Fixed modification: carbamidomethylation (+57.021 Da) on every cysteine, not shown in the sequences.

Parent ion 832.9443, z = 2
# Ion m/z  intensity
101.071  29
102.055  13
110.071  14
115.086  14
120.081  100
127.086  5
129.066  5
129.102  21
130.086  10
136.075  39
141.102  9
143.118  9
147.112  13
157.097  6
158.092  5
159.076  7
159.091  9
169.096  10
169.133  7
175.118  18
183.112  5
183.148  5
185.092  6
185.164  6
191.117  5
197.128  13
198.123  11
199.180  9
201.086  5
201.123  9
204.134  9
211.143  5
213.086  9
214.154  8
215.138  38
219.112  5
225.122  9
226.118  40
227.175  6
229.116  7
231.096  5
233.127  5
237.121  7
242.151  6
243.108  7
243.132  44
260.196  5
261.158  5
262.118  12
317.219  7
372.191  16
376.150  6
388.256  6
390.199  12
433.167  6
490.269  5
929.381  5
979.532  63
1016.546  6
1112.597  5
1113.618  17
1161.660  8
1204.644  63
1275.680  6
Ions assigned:
175.118  y(1)
979.532  y(8)
490.269  y(8)²⁺
1204.644  y(10)
1275.680  y(11)
243.132  b(2)
390.199  b(3)
158.092  y(1)-NH3
225.122  b(2)-H2O
372.191  b(3)-H2O
102.055  a(1)
215.138  a(2)
129.102  internal GV-CO
141.102  internal AP-CO
157.097  internal GV
169.096  internal AP
191.117  internal FA-CO
198.123  internal PQ-CO
214.154  internal LQ-CO
219.112  internal FA
226.118  internal PQ
242.151  internal LQ
261.158  internal LF
101.071  imm Q
120.081  imm F
136.075  imm Y
Ranked matches:
  ELFAPQPYLQFGVR, 0.90
Mods: none | Molecular formula: C80H117N19O20 | Calculated mass: 1663.8722 Da | Mass error: +1.1 ppm | Intensity explained: 66% | Measured neutral mass: 1663.874 Da | Stretches of unproven order: E1-L2, P5-Q6, P7-V13

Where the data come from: Protease: trypsin. Acquired on Q Exactive HF with HCD.